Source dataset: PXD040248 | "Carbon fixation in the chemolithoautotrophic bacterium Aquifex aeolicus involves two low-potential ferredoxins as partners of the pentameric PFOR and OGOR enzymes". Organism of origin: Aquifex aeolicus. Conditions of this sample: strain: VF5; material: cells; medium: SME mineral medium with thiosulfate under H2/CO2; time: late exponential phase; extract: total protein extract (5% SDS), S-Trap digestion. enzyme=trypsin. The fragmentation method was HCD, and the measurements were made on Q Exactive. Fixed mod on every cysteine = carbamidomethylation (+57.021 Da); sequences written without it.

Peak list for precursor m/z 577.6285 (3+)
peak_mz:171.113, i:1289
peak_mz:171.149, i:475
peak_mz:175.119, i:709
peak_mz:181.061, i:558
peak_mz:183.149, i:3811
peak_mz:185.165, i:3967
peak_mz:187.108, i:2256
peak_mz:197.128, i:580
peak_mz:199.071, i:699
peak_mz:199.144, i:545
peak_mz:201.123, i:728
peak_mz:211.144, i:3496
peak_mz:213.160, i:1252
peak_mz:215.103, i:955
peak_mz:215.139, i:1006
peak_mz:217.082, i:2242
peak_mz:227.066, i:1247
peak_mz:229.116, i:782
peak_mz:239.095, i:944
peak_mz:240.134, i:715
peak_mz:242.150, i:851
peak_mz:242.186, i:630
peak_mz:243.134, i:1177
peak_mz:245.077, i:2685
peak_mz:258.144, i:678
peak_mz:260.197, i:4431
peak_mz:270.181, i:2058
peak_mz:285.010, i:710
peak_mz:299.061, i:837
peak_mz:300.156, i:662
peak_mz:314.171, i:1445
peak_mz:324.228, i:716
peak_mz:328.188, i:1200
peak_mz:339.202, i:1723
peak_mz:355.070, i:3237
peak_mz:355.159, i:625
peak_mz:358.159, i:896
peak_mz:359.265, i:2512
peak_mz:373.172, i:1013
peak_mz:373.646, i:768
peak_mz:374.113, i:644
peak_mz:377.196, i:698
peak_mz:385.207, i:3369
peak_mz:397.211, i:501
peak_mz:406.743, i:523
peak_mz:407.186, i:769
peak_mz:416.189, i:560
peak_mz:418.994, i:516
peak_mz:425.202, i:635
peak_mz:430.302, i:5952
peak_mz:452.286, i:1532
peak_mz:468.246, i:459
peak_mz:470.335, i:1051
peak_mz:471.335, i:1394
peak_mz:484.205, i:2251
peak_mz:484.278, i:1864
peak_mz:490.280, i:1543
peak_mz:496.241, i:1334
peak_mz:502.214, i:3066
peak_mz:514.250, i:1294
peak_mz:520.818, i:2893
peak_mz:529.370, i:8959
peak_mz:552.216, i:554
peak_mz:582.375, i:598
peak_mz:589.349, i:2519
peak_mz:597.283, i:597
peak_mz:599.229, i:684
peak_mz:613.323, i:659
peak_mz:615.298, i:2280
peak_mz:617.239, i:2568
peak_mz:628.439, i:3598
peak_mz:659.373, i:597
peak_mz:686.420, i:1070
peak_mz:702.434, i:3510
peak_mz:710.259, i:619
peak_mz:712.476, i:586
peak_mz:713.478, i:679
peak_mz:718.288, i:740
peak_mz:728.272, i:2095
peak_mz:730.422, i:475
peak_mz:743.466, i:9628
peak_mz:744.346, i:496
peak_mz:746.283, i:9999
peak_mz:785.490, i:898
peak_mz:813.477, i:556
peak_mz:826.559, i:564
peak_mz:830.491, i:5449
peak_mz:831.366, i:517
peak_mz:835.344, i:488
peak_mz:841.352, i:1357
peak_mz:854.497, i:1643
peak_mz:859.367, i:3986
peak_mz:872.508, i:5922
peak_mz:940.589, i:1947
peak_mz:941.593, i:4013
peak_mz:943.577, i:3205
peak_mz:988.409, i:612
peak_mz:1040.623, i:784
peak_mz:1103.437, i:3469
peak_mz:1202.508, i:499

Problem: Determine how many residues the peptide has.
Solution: It has 15 residues.

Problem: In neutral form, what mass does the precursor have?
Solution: Computed: 1729.864 Da. Method: (m/z − 1.00728) × 3.

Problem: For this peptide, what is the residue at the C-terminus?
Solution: K = lysine.

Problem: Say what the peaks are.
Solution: y2 +LK = 260.197, y3 +V = 359.265, y4 +A = 430.302, y5 +V = 529.370, y6 +V = 628.439, y7 +D = 743.466, y8 +E = 872.508, b2 +DE = 245.077, b3 +K = 373.172, b4 +E = 502.214, b5 +D = 617.239, b6 +E = 746.283, b6²⁺ = 373.646, b7 +L = 859.367, b8 +E = 988.409, b9 +D = 1103.437, b10 +V = 1202.508, y2-H2O = 242.186, y8-H2O = 854.497, b2-H2O = 227.066, b3-H2O = 355.159, b4-H2O = 484.205, b5-H2O = 599.229, b6-H2O = 728.272, b7-H2O = 841.352, a2 = 217.082, a6 = 718.288, int(VA) = 171.113, int(VV-CO) = 171.149, int(VL-CO) = 185.165, int(DV-CO) = 187.108, int(VV) = 199.144, int(VL) = 213.160, int(DV) = 215.103, int(EL-CO) = 215.139, int(EK-H2O) = 240.134, int(EL) = 243.134, int(EK) = 258.144, int(VVA) = 270.181, int(DVV) = 314.171, int(DEL) = 358.159, int(DVVA) = 385.207

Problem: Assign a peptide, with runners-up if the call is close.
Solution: DEKEDELEDVVAVLK
Estimated probability: 0.99